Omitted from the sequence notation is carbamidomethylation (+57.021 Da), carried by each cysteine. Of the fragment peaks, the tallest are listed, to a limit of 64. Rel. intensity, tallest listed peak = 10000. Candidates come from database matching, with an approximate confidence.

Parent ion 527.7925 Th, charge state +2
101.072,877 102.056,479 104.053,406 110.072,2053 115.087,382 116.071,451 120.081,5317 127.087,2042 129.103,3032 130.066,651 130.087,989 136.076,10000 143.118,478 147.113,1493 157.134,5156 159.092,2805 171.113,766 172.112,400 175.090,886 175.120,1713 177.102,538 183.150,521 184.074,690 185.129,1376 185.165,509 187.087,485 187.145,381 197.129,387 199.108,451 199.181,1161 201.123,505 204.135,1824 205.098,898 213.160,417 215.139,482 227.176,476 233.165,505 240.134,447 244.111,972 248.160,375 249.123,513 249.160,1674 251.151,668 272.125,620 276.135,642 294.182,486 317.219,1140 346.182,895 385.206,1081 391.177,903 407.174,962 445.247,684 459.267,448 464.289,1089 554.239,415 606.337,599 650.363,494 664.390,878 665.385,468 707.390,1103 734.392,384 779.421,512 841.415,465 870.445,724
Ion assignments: 120.081 [F immonium], 129.103 [y1-H2O], 130.087 [y1-NH3], 136.076 [Y immonium], 143.118 [internal-LG-CO], 147.113 [y1], 157.134 [a2], 159.092 [W immonium], 171.113 [internal-LG], 185.129 [b2], 204.135 [y2], 244.111 [internal-GW], 317.219 [y3], 391.177 [internal-GWF], 407.174 [internal-YGW], 464.289 [y4], 554.239 [internal-YGWF], 650.363 [y5], 707.390 [y6], 870.445 [y7]
Sequence: ALYGWFLGK (near certain, 99%)
PTMs: none | Formula: C54H75N11O11 | Mass error: +5.4 ppm | Matched intensity: 57% | Bond coverage: 7 of 8 | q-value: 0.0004 | Species: Neurospora crassa | Residues whose order the peaks leave open: A1-L2

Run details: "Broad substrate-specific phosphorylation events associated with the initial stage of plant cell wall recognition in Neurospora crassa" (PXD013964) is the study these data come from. The biological source of the sample is Neurospora crassa. Sample conditions: strain: FGSC 2489; genotype: wild type; medium: Vogel's salts, pre-grown on 2% sucrose; treatment: cellobiose; dose: 0.5%; time: 2 minute. The protease here was trypsin. These spectra were measured on Q Exactive.